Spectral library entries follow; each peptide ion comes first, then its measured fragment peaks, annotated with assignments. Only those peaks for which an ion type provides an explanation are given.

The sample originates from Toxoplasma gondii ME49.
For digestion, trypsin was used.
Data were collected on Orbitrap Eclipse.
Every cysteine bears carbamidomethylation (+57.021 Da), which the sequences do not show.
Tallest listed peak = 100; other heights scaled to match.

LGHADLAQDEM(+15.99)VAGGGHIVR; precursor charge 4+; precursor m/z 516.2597
110.071 39 imm(H)
175.119 49 y1
274.187 19 y2
290.164 17 b3-H2O
308.172 17 b3
348.201 41 y7++
383.720 48 y8++
387.271 34 y3
433.257 22 y9++
494.238 43 b5
607.324 55 b6
650.366 16 a7
678.357 44 b7
695.396 93 y7
766.434 100 y8
865.508 26 y9
Probability correct: 99%